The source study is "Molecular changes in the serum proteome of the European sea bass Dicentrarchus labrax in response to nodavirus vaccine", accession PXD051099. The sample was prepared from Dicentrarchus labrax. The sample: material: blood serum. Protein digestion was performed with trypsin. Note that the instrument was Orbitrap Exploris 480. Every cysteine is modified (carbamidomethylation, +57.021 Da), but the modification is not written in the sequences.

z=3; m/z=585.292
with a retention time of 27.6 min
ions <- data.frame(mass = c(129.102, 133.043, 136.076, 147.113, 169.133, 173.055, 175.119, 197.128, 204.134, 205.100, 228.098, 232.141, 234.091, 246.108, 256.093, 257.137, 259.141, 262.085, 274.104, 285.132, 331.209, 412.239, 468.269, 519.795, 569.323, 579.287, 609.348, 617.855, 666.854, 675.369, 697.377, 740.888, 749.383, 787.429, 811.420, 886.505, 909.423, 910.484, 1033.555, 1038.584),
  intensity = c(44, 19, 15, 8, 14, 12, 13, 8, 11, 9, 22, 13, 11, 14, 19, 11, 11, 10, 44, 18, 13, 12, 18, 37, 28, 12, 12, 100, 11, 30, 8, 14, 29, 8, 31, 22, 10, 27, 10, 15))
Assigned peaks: 169.133 (int. PV-CO), 173.055 (b2), 175.119 (y1), 197.128 (int. PV), 232.141 (y2), 246.108 (a3), 256.093 (b3-H2O), 274.104 (b3), 331.209 (y3), 468.269 (y4), 519.795 (y9²⁺), 569.323 (y5), 579.287 (p-H2O³⁺), 609.348 (y11-NH3²⁺), 617.855 (y11²⁺), 666.854 (y12-NH3²⁺), 675.369 (y12²⁺), 697.377 (y6), 740.888 (y13²⁺), 811.420 (y7), 910.484 (y8), 1038.584 (y9)
Assignment: DGTMDPVKVNQTHVGR
Certainty: 99%
Mods: none; Molecular formula: C72H120N24O25S; Theoretical neutral mass: 1752.8577 Da; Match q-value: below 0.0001; Protein's organism: Dicentrarchus labrax; Neutral mass: 1752.854 Da; Order taken from the database: D1-G2, P6-V7